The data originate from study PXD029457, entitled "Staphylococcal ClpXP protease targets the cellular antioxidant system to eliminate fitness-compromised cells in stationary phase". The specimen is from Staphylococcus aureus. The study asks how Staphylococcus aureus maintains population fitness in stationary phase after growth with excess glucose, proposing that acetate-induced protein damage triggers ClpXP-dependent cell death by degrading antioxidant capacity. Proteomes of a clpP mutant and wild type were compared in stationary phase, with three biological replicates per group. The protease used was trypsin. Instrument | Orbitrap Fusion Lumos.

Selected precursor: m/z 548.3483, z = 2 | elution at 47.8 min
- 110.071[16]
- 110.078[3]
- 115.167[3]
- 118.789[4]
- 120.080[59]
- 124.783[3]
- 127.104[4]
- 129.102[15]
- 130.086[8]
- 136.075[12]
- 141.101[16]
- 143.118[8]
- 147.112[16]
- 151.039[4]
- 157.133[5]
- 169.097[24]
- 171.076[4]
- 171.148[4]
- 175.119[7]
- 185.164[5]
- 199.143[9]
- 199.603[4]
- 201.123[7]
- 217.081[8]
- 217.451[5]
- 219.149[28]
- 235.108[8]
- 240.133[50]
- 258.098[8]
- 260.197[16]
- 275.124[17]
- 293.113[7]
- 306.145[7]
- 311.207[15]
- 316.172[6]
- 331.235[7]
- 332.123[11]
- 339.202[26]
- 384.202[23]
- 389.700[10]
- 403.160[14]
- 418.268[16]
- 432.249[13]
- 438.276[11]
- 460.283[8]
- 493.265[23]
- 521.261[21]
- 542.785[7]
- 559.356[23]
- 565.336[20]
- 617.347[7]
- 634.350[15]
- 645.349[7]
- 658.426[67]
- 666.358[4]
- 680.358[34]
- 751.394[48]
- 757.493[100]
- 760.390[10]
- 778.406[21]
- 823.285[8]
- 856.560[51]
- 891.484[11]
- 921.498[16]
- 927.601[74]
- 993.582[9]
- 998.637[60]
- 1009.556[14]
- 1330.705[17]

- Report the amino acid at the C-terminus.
  Residue: arginine (R).

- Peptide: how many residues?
  Peptide length = 11 residues.

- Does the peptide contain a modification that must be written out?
  No, nothing to report.

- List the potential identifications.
  PAAVVVVATIR
Est. probability: 0.99

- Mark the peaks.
  141.101: a2
169.097: b2
171.148: VV-CO internal
175.119: y1
199.143: VV internal
240.133: b3
311.207: a4
339.202: b4
438.276: b5
460.283: y4
559.356: y5
658.426: y6
757.493: y7
856.560: y8
927.601: y9
998.637: y10

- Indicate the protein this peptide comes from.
  Formate--tetrahydrofolate ligase (fhs, A0A8G2HWA6), residues 348 to 358 (shared; other genes: 2).